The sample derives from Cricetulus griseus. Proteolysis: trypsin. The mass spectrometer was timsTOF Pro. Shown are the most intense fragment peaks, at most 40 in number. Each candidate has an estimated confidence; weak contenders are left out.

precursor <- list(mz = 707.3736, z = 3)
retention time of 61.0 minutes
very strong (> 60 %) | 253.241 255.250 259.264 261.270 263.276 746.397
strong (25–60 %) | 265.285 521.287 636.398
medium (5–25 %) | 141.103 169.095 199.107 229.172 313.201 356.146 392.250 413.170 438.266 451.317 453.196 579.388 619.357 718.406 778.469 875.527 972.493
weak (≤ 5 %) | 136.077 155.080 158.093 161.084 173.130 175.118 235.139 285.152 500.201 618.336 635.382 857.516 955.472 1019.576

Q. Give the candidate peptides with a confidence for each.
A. (+304.21)-SEPQPEEGSPAAGQK(+304.21)
Confidence: high, 99%
Next best: none found

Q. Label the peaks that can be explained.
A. PEE internal at 356.146; b(1) at 392.250; y(6)²⁺ at 438.266; y(1) at 451.317; b(2) at 521.287; b(3) at 618.336; y(3) at 636.398; a(4) at 718.406; b(4) at 746.397; y(5) at 778.469; y(6) at 875.527; b(6)-NH3 at 955.472; b(6) at 972.493; y(8) at 1019.576

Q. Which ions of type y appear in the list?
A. y1, y3, y5, y6 and y8.

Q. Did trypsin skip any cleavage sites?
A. None.

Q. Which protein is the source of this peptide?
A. DNA (cytosine-5-)-methyltransferase (A0A8C2MN27), residues 97 to 111 (other genes whose proteins hold it: 1).